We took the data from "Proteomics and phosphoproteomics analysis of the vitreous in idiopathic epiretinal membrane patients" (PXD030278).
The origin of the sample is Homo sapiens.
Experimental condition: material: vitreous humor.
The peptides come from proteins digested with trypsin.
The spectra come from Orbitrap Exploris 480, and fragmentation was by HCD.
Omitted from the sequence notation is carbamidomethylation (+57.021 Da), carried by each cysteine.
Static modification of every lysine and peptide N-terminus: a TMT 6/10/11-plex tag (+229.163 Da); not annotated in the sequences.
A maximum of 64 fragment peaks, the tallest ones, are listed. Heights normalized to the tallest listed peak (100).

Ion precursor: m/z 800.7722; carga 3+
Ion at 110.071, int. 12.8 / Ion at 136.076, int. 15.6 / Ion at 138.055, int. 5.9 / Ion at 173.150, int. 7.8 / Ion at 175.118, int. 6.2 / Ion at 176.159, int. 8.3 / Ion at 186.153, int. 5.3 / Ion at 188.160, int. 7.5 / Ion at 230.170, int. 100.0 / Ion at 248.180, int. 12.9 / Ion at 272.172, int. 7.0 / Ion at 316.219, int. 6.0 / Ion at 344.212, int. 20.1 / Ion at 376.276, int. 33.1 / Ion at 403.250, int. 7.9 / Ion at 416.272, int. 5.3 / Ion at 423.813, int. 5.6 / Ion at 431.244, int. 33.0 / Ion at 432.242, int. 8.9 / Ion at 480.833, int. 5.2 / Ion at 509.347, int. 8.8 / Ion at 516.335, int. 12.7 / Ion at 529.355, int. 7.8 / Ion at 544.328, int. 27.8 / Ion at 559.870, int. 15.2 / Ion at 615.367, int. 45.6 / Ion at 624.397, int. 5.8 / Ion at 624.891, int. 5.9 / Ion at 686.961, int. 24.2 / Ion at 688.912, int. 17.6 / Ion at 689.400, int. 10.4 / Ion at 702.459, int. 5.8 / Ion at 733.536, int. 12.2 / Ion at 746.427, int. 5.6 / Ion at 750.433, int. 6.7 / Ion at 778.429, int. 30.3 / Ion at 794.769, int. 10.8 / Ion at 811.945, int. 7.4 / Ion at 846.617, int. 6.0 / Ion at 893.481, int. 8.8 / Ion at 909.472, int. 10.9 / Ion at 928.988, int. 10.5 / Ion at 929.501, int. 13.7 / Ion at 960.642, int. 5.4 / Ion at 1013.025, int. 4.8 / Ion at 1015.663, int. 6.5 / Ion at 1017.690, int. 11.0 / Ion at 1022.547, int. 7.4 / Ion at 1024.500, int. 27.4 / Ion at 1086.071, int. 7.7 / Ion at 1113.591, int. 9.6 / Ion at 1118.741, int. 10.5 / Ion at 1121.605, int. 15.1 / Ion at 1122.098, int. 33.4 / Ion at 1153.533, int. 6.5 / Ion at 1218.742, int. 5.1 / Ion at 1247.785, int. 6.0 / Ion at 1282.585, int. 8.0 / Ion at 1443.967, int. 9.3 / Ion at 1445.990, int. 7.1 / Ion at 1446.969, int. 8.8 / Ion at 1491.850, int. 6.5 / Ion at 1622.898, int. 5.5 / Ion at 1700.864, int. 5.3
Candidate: NSIAYMDEETGNLKK
ID confidence: very high
Mods: only the fixed ones
Error: -1.1 ppm
Bonds covered: 14 of 14
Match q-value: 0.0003
Protein's organism: Homo sapiens
Observed mass: 2399.295 Da
Fragment assignments: Y immonium 136.08, tag ion 230.17, a1 316.22, b1 344.21, y1 376.28, a2 403.25, y3(2+) 423.81, b2 431.24, y4(2+) 480.83, y5(2+) 509.35, a3 516.34, b3 544.33, y6(2+) 559.87, b4 615.37, y7(2+) 624.40, y8(2+) 688.91, y2 733.54, y9(2+) 746.43, a5 750.43, b5 778.43, p-H2O(3+) 794.77, y10(2+) 811.95, y3 846.62, y11(2+) 893.48, b6 909.47, y12(2+) 928.99, b14(2+) 1013.03, y5 1017.69, b7 1024.50, y6 1118.74, b8 1153.53, y7 1247.79, b9 1282.59, y9 1491.85, y10 1622.90